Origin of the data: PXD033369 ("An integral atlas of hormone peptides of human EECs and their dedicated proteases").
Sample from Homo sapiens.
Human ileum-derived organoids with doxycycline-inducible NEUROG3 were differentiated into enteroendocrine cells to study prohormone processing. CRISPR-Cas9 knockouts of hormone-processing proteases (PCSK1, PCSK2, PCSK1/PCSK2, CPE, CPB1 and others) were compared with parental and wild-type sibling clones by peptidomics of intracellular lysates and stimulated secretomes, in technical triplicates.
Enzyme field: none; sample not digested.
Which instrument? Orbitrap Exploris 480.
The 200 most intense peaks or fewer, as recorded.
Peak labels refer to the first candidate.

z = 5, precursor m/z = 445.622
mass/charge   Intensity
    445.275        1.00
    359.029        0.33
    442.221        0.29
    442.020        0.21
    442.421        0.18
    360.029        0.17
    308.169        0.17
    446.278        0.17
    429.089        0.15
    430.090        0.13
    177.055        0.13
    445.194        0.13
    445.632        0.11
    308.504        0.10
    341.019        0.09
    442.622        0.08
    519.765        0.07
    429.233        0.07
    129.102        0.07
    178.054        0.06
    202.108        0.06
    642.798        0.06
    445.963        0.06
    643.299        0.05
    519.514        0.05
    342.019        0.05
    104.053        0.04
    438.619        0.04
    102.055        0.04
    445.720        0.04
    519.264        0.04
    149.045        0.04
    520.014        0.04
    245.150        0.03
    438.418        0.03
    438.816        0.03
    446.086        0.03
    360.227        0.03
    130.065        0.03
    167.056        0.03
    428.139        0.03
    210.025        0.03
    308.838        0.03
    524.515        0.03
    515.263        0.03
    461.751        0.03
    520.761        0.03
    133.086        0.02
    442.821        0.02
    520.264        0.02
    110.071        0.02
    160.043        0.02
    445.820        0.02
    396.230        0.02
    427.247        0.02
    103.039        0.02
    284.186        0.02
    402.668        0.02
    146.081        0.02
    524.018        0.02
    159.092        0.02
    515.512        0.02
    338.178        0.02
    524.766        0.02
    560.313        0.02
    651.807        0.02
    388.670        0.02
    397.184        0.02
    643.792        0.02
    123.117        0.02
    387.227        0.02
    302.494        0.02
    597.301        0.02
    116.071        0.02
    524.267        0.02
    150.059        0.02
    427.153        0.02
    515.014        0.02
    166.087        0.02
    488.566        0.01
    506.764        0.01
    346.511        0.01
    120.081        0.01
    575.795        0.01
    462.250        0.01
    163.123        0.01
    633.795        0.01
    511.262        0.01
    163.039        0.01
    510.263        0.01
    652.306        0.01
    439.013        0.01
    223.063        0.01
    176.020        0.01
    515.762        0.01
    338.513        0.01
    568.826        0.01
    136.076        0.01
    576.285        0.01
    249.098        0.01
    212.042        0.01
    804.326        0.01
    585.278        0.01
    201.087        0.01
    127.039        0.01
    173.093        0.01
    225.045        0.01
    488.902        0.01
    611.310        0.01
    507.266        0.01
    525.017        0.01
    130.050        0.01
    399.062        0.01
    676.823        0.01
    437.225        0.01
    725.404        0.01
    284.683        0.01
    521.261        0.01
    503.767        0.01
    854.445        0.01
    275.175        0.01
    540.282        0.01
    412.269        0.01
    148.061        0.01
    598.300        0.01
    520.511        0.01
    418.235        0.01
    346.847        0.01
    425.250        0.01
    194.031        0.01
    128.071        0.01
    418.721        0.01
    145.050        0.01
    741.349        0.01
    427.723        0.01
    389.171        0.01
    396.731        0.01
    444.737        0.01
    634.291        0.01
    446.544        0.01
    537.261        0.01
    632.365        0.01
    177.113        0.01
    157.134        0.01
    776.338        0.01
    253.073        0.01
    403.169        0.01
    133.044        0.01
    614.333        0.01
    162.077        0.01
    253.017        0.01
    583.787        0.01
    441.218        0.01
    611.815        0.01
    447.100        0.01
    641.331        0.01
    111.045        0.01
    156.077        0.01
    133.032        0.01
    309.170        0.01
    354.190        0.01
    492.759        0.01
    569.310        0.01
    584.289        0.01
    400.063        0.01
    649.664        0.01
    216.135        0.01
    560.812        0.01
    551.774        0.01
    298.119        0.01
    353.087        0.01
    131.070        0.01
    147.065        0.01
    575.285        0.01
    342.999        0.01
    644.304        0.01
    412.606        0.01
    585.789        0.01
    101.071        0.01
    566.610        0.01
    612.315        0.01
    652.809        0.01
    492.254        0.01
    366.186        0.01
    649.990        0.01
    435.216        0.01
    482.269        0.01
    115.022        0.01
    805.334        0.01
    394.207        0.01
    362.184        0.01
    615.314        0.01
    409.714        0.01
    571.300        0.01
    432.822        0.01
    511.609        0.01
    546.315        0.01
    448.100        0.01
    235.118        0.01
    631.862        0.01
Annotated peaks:
- 442.221: precursor-NH3^5
- 442.020: precursor-H2O^5
- 442.421: precursor-NH3^5 13C
- 308.169: y7+++
- 308.504: y7+++ 13C
- 442.622: precursor-NH3^5 13C2
- 642.798: b10-H2O++
- 643.299: b10-H2O++ 13C
- 104.053: imm M
- 102.055: a1+
- 519.264: y8++
- 308.838: y7+++ 13C2
- 461.751: y7++
- 520.761: b8-H2O++
- 442.821: precursor-NH3^5 13C3
- 159.092: imm W
- 651.807: b10++
- 397.184: b3-H2O+
- 597.301: b5-H2O+
- 150.059: y1+
- 346.511: y8+++
- 462.250: y7++ 13C
- 510.263: b4-H2O+
- 652.306: b10++ 13C
- 585.278: b9-H2O++
- 676.823: y10++
- 521.261: b8-H2O++ 13C
- 854.445: b7-H2O+
- 598.300: b5-H2O+ 13C
- 418.235: y6++
- 346.847: y8+++ 13C
- 741.349: y11++
- 427.723: b7-H2O++
- 537.261: y12+++
- 583.787: y9++
- 309.170: y7+++ 13C3
- 354.190: y5++
- 584.289: y9++ 13C
- 652.809: b10++ 13C2
- 615.314: b5+
ID: EERLSKEWEDSKRWSKM (prob. 0.90)
Modified residues: none
Molecular formula: C96H150N28O31S
Intensity explained: 25%
Cleavages seen: 9 of 16
Precursor neutral mass: 2223.074 Da
Order taken from the database: E1-S5, R13-K16